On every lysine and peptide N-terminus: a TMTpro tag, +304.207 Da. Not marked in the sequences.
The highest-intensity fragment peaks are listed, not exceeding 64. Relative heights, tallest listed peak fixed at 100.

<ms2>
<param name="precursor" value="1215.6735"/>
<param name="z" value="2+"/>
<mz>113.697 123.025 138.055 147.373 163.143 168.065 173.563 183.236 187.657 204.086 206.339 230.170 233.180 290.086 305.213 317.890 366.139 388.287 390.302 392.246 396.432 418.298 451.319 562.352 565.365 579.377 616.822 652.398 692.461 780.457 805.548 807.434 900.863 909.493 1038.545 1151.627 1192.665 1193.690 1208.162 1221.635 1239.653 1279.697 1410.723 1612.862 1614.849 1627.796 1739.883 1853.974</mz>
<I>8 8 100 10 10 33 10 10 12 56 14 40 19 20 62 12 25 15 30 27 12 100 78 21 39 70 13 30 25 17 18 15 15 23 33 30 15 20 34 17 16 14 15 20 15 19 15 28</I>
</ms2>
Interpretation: LFSQEELSGNSELIQK
Chance of being right: 99%
Mods: only the fixed ones | Molecular formula: C95[13C]14H178N22[15N]4O35 | Precursor error: +1.0 ppm | Share of listed intensity explained: 46% | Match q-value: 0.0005 | Protein: Protein NDRG2 (Ndrg2, Q9QYG0) | Position in protein: 201-216 | Measured neutral mass: 2429.332 Da | Termini: one end was not made by the enzyme | Order not fixed by the main ion series: S8-E12
Labelled peaks: {"cleaved tag": 305.213, "a1": 390.302, "b1": 418.298, "y1": 451.319, "y2-NH3": 562.352, "b2": 565.365, "y2": 579.377, "b3": 652.398, "y3": 692.461, "b4": 780.457, "y4": 805.548, "b5": 909.493, "b6": 1038.545, "b7": 1151.627, "b8-NH3": 1221.635}

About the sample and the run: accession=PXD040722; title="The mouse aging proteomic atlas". This one is from Mus musculus. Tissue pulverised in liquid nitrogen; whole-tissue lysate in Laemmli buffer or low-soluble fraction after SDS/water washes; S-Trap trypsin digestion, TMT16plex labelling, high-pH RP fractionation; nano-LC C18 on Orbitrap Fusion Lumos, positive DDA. Conditions of this sample: strain: C57BL/6J; genotype: wild type; mixed in run: ages 6, 15, 24 and 30 months. The digestion used trypsin. The mass spectrometer was Orbitrap Fusion Lumos.